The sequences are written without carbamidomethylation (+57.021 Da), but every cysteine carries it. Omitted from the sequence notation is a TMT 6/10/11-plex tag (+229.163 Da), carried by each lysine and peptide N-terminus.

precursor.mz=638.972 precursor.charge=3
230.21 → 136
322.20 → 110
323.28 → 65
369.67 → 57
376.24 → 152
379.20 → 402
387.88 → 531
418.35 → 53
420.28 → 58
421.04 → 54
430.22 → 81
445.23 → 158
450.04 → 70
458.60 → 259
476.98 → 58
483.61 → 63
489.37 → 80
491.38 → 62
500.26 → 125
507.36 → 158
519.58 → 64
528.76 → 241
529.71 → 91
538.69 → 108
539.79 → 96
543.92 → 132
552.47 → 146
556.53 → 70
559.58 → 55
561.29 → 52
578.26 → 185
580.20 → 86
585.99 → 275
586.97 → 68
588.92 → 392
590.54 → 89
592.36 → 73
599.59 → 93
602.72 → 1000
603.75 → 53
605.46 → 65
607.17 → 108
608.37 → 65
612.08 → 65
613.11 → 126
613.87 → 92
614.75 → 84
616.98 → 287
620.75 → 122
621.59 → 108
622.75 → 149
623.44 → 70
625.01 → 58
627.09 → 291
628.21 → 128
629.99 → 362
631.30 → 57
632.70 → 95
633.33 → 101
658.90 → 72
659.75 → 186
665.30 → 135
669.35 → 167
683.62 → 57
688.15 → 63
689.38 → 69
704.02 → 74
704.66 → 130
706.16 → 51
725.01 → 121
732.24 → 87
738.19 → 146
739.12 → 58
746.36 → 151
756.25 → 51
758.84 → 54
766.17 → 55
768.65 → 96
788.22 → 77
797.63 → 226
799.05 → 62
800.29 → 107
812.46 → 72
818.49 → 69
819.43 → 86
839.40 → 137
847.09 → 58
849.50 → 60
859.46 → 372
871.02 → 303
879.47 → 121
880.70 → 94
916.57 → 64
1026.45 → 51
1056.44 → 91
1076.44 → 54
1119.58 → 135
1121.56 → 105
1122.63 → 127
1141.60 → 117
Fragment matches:
| m/z | ion |
|---|---|
| 322.20 | y2 |
| 369.67 | y6^2 |
| 379.20 | y3 |
| 420.28 | y7^2 |
| 500.26 | y8^2 |
| 507.36 | y4 |
| 528.76 | y9^2 |
| 538.69 | b9^2 |
| 561.29 | y5-NH3 |
| 578.26 | y5 |
| 669.35 | b11^2 |
| 689.38 | b5 |
| 738.19 | y6 |
| 739.12 | y6 iso1 |
| 746.36 | b6 |
| 797.63 | b14^2 |
| 839.40 | y7 |
| 859.46 | b7 |
| 871.02 | b15^2 |
| 916.57 | b8 |
| 1056.44 | y9 |
| 1076.44 | b9 |
Call: VADSSGLGCTCAQGFR, probability 0.99
PTMs: only the fixed ones
Molecular formula: C75[13C]4H128N23[15N]O27S2
Intensity explained: 26%
Bonds covered: 11 of 15
Observed mass: 1913.894 Da
Order taken from the database: V1-S5

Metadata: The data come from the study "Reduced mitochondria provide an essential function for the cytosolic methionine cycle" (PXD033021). Sample species: Paratrimastix pyriformis. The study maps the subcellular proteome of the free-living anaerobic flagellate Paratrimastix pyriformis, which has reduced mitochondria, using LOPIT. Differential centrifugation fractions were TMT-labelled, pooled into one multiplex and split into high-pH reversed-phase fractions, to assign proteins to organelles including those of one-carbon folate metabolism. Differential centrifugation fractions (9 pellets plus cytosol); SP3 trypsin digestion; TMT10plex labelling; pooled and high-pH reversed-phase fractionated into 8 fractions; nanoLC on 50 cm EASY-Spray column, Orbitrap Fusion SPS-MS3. Sample details: material: cells; tmt channels: differential centrifugation subcellular fractions (LOPIT). For digestion, trypsin was used. Spectra were acquired by CID fragmentation; the instrument was Orbitrap Fusion. Fragment m/z values are accurate only to about 0.5.